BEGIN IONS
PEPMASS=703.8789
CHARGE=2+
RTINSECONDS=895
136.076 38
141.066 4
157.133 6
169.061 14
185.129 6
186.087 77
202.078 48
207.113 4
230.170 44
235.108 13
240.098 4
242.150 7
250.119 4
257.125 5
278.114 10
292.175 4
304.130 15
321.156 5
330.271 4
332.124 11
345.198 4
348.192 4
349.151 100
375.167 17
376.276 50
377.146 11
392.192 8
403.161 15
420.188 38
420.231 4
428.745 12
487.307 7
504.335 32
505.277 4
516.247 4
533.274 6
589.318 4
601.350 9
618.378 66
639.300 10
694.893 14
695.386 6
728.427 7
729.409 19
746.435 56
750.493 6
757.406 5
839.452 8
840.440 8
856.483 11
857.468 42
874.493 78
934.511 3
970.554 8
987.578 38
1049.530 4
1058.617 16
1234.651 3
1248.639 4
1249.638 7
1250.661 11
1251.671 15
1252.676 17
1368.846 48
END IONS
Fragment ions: y(1) at 376.276 | y(2) at 504.335 | y(3) at 618.378 | y(4) at 746.435 | y(5) at 874.493 | y(6) at 987.578 | y(7) at 1058.617 | b(2) at 186.087 | b(3) at 349.151 | b(4) at 420.188 | b(5) at 533.274 | y(2)-NH3 at 487.307 | y(3)-NH3 at 601.350 | y(4)-H2O at 728.427 | y(4)-NH3 at 729.409 | y(5)-NH3 at 857.468 | y(6)-NH3 at 970.554 | b(2)-NH3 at 169.061 | b(3)-NH3 at 332.124 | b(4)-NH3 at 403.161 | b(5)-NH3 at 516.247 | a(3) at 321.156 | a(4) at 392.192 | a(5) at 505.277 | internal AI-CO at 157.133 | internal AI at 185.129 | internal YA-CO at 207.113 | internal YA at 235.108 | internal IQ at 242.150 | internal NY-CO at 250.119 | internal QQ at 257.125 | internal NY at 278.114 | internal YAI at 348.192 | Imm-Y at 136.076 | tag ion at 230.170
Peptide matches:
* ANYAIQQNQK[+229.1629], probability 0.90
PTMs: a TMT 6/10/11-plex tag on K10 | Chemical formula: C58[13C]4H100N17[15N]O19 | Calculated mass: 1405.7517 Da | Explained intensity: 73% | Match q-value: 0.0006 | Precursor neutral mass: 1405.743 Da | Order not fixed by the main ion series: A1-N2

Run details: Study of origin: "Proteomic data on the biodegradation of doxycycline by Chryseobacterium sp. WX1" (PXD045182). The biological source of the sample is Chryseobacterium sp. P567. Sample conditions: strain: WX1; material: cells; time: 24 h; medium: doxycycline degradation medium. Digestion protease: trypsin. Instrument: Orbitrap Exploris 480; fragmentation: HCD.